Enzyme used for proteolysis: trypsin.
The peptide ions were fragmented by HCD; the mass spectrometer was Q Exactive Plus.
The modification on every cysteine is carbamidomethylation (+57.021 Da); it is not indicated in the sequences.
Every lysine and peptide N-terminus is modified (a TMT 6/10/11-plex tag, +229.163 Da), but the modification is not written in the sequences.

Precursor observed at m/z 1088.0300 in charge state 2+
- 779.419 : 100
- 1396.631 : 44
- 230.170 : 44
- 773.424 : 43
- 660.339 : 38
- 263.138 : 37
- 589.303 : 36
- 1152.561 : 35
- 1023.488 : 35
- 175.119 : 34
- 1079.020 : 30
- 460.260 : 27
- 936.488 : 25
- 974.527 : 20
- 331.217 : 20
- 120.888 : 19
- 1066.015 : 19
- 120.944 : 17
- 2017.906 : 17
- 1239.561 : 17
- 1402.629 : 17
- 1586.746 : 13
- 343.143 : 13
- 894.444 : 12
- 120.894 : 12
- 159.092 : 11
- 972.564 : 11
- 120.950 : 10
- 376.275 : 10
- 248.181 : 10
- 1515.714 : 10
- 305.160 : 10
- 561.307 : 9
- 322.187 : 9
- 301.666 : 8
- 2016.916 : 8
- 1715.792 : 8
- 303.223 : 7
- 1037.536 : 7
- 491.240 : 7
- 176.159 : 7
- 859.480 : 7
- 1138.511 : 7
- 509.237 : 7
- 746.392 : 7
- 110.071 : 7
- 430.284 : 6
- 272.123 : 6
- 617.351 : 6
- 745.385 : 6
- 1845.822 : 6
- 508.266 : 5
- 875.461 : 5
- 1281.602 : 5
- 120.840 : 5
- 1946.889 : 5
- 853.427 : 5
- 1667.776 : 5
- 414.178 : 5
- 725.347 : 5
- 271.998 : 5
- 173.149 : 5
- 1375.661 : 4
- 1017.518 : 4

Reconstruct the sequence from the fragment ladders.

The precursor ion at m/z 1088.0300 carries charge 2+, so its neutral mass is 2174.045 Da.

y ladder as read from the C-terminus, with water plus a proton (19.018) as the base:
y1 175.119: +156.101 = R
y2 322.187: +147.068 = F
y3 508.266: +186.079 = W
y 779.419: +271.153 = a gap, left open
y 894.444: +115.025 = D
y 1023.488: +129.044 = E
y 1138.511: +115.023 = D
y 1239.561: +101.050 = T
y 1402.629: +163.068 = Y
y 1515.714: +113.085 = L/I
y 1586.746: +71.032 = A
y 1715.792: +129.046 = E
Taking the last y ion from MH+ leaves 459.26 = a gap that fits E + T, or M + V, after taking off the terminal +229.16 (order open)

The b ladder begins at 1.007 (a proton) and is read from the N-terminus:
b1 331.217: +330.210 = T with the terminal +229.16
b2 460.260: +129.043 = E
b3 589.303: +129.043 = E
b4 660.339: +71.036 = A
b5 773.424: +113.085 = L/I
b6 936.488: +163.064 = Y
b7 1037.536: +101.048 = T
b8 1152.561: +115.025 = D
b9 1281.602: +129.041 = E
b10 1396.631: +115.029 = D
b 1667.776: +271.145 = a gap that fits D + R (order open)
Gap between the last b ion and the whole peptide (MH+, less water): 489.27 = a gap, left open

From these steps alone: TEEALYTDED<gap 271.145>WFR. L = Leu or Ile.

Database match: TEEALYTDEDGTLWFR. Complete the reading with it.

271.145: GTL, 271.153 by calculation
Peptide mass: 2174.037 Da (calculated).

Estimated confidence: 99%
Labelled peaks: y6 779.419; b10 1396.631; cleaved tag 230.170; b5 773.424; b4 660.339; b3 589.303; b8 1152.561; y8 1023.488; y1 175.119; precursor-H2O²⁺ 1079.020; b2 460.260; b6 936.488; b1 331.217; y10 1239.561; y11 1402.629; y13 1586.746; y7 894.444; W immonium 159.092; y12 1515.714; y2-NH3 305.160; a3 561.307; y2 322.187; y14 1715.792; a1 303.223; b7 1037.536; y3-NH3 491.240; y9 1138.511; y3 508.266; b9 1281.602; b13 1667.776